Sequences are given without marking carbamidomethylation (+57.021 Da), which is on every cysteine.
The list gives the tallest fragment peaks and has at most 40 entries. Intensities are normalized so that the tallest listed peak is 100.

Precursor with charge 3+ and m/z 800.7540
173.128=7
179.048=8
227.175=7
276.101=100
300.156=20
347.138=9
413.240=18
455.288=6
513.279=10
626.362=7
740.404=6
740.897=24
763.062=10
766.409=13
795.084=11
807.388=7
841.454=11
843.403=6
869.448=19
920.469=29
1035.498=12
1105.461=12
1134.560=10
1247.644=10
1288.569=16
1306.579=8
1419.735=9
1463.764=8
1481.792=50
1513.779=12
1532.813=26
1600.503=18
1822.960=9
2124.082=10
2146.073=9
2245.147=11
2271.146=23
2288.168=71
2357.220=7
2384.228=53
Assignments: y8 at 920.469 | y9 at 1035.498 | y10 at 1134.560 | y11 at 1247.644 | y13²⁺ at 766.409 | b4 at 513.279 | b5 at 626.362 | b6 at 740.404 | b7 at 869.448 | b12²⁺ at 740.897 | b12-NH3 at 1463.764 | a7 at 841.454 | prec-NH3³⁺ at 795.084
Candidates, best first:
1. RVQEINEQRLVDTTRATEEL: 0.90
Mods: none
Monoisotopic mass: 2399.2405 Da
Error: -0.1 ppm
Bonds covered: 8 of 19
Protein: Synaptonemal complex protein 4 (syp-4, Q9N5K3)
Termini: one end was not made by the enzyme

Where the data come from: The sample comes from Caenorhabditis elegans. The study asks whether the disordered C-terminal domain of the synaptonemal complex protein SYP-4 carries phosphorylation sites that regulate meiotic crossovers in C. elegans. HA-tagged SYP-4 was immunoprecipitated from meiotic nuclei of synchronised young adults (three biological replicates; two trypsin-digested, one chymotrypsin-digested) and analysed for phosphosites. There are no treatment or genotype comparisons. Sample details: strain: syp-4::ha(ie29); gfp::cosa-1(meIs8); genotype: HA-tagged SYP-4, GFP-tagged COSA-1; material: meiotic nuclei from germline; time: young adult (48 hours after L1); medium: peptone-enriched nematode growth medium with E. coli OP50; treatment: bait: anti-HA antibody (SYP-4::HA); extract: anti-HA immunoprecipitation, in-gel digestion. Proteins were subjected to digestion with chymotrypsin.